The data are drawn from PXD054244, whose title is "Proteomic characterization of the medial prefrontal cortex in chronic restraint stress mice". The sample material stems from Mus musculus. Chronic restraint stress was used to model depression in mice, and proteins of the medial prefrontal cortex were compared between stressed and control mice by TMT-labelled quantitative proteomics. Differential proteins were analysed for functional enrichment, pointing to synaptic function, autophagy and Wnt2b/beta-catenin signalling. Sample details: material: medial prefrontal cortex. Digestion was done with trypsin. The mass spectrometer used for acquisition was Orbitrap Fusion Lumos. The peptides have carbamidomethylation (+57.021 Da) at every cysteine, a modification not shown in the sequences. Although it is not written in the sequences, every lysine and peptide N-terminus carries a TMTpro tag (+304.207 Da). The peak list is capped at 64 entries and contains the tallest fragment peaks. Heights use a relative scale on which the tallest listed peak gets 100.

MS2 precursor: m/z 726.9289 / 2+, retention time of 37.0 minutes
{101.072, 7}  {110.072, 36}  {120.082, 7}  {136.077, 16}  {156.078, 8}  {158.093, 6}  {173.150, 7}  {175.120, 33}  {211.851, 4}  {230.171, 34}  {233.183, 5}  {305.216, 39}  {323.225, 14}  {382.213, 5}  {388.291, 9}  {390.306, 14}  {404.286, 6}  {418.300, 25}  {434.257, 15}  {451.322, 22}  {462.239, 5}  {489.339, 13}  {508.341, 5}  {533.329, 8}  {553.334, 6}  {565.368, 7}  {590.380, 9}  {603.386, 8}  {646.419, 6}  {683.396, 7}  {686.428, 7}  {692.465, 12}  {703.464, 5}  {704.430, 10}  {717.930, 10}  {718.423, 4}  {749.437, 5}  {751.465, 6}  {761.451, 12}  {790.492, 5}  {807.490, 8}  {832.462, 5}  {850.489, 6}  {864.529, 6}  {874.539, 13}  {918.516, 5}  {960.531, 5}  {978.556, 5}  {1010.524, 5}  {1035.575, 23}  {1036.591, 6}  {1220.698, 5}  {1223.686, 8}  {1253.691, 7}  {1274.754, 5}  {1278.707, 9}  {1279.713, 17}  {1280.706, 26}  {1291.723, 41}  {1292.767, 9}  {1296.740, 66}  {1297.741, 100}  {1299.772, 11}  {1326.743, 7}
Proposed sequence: IGQTIGYQIR
Chance of being right: 0.99
Formula: C59[13C]7H110N16[15N]2O18; Calculated mass: 1451.8421 Da; Bonds covered: 6 of 9; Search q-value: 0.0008; Protein: 3'-5' RNA helicase YTHDC2 (Ythdc2, B2RR83); Species: Mus musculus; Order taken from the database: I5-G6, Y7-I9
Peak identities:
{101.072, 7}(Imm-Q)  {110.072, 36}(n/a)  {120.082, 7}(n/a)  {136.077, 16}(Imm-Y)  {156.078, 8}(n/a)  {158.093, 6}(y1-NH3)  {173.150, 7}(n/a)  {175.120, 33}(y1)  {211.851, 4}(n/a)  {230.171, 34}(n/a)  {233.183, 5}(n/a)  {305.216, 39}(tag ion)  {323.225, 14}(n/a)  {382.213, 5}(n/a)  {388.291, 9}(n/a)  {390.306, 14}(a1)  {404.286, 6}(n/a)  {418.300, 25}(b1)  {434.257, 15}(n/a)  {451.322, 22}(n/a)  {462.239, 5}(IGYQ internal)  {489.339, 13}(n/a)  {508.341, 5}(n/a)  {533.329, 8}(n/a)  {553.334, 6}(n/a)  {565.368, 7}(n/a)  {590.380, 9}(n/a)  {603.386, 8}(b3)  {646.419, 6}(n/a)  {683.396, 7}(n/a)  {686.428, 7}(b4-H2O)  {692.465, 12}(n/a)  {703.464, 5}(n/a)  {704.430, 10}(b4)  {717.930, 10}(precursor-H2O^2)  {718.423, 4}(precursor-NH3^2)  {749.437, 5}(y6)  {751.465, 6}(n/a)  {761.451, 12}(n/a)  {790.492, 5}(n/a)  {807.490, 8}(n/a)  {832.462, 5}(y7-H2O)  {850.489, 6}(y7)  {864.529, 6}(n/a)  {874.539, 13}(b6)  {918.516, 5}(n/a)  {960.531, 5}(y8-H2O)  {978.556, 5}(y8)  {1010.524, 5}(n/a)  {1035.575, 23}(y9)  {1036.591, 6}(n/a)  {1220.698, 5}(n/a)  {1223.686, 8}(n/a)  {1253.691, 7}(n/a)  {1274.754, 5}(n/a)  {1278.707, 9}(n/a)  {1279.713, 17}(n/a)  {1280.706, 26}(n/a)  {1291.723, 41}(n/a)  {1292.767, 9}(n/a)  {1296.740, 66}(n/a)  {1297.741, 100}(n/a)  {1299.772, 11}(n/a)  {1326.743, 7}(n/a)